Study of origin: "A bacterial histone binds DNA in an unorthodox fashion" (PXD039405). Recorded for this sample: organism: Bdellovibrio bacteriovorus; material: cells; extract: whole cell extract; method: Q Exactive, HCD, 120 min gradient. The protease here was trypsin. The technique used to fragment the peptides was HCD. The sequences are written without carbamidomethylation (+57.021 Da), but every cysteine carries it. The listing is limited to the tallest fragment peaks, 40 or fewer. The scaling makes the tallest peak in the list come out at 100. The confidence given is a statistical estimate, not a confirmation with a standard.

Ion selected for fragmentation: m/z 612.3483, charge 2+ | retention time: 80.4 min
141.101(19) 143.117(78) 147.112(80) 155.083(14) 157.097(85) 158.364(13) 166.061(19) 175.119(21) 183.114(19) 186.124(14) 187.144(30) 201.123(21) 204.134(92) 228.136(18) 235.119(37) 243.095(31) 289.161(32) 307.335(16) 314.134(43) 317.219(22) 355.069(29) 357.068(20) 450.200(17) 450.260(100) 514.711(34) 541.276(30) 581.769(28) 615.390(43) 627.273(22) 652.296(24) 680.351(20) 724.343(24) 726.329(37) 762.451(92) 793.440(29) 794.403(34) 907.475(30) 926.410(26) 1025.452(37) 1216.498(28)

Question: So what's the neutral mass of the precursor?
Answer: 1222.682 Da, obtained as 2 × (m/z − 1.00728).

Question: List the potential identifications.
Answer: GVAPHFGQLLGK (prob. 0.99)

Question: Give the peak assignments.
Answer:
y8++	450.260
y2+	204.134
y7+	762.451
b2+	157.097
y1+	147.112
y6+	615.390
PH internal	235.119
b8+	794.403
b9+	907.475
y3+	317.219
PHFGQL internal	680.351
b3+	228.136
y2-H2O+	186.124

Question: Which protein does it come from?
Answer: DUF2007 domain-containing protein (B9G79_05450, A0A1Z3N6E1, Bdellovibrio bacteriovorus), residues 43 to 54.

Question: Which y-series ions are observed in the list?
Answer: y1, y2, y3, y6, y7 and y8.